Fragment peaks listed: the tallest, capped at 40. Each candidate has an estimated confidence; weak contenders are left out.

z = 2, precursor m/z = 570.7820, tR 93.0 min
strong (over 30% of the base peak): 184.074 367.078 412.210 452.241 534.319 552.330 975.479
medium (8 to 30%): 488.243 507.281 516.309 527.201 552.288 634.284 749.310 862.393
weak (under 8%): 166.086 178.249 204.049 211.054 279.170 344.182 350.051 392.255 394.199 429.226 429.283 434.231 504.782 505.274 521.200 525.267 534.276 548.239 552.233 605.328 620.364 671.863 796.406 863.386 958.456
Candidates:
* NYDQLDLLF 0.99
Modified residues: none
Chemical formula: C53H77N11O17
Theoretical neutral mass: 1139.5499 Da
Mass error: -0.4 ppm
Matched intensity: 20%
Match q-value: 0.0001
Observed mass: 1139.549 Da
Order not shown by the fragments: N1-Q4
Explained peaks: 166.086 [y(1)], 279.170 [y(2)], 392.255 [y(3)], 507.281 [y(4)], 620.364 [y(5)], 521.200 [b(4)], 634.284 [b(5)], 749.310 [b(6)], 862.393 [b(7)], 975.479 [b(8)], 958.456 [b(8)-NH3]

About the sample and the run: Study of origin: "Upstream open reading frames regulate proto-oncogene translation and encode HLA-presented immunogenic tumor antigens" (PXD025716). Organism: Homo sapiens. Undigested sample; no protease applied. The experiment used CID for fragmentation.